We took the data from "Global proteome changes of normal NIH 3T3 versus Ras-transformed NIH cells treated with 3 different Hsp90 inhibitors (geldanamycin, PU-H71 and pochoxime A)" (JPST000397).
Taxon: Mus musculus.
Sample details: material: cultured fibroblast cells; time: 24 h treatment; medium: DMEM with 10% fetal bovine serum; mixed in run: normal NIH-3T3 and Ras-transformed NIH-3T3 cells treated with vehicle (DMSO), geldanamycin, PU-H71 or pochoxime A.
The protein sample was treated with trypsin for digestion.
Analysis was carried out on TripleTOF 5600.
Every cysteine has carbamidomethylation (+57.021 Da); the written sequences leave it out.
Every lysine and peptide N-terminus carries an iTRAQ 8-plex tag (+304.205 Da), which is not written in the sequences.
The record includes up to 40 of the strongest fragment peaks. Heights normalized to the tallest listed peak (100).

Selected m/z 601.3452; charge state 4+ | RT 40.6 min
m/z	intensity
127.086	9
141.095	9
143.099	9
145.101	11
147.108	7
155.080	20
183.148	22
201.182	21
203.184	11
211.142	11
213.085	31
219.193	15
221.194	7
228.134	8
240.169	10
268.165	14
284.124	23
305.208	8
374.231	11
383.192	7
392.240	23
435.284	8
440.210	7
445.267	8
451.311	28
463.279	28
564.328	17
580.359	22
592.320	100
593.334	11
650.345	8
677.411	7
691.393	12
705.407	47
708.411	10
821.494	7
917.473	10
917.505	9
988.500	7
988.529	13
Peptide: SAELPDAVGPIVQLQEK - almost certain, 99%
Elemental formula: C93[13C]14H180N26[15N]2O33 | Calculated mass: 2401.3678 Da | Bonds covered: 10 of 16 | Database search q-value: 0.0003 | Observed mass: 2401.352 Da
Marked peaks:
| m/z | ion |
|---|---|
| 127.086 | internal-GP-CO |
| 155.080 | internal-GP |
| 183.148 | internal-LP-CO |
| 211.142 | internal-LP |
| 213.085 | internal-PD |
| 228.134 | internal-VQ |
| 268.165 | internal-GPI |
| 284.124 | internal-PDA |
| 305.208 | whole tag |
| 383.192 | internal-PDAV |
| 392.240 | b1 |
| 435.284 | a2 |
| 440.210 | internal-PDAVG |
| 445.267 | b2-H2O |
| 451.311 | y1 |
| 463.279 | b2 |
| 564.328 | a3 |
| 580.359 | y2 |
| 592.320 | b3 |
| 677.411 | a4 |
| 691.393 | y3-NH3 |
| 705.407 | b4 |
| 708.411 | y3 |
| 821.494 | y4 |
| 917.473 | b6 |
| 988.529 | b7 |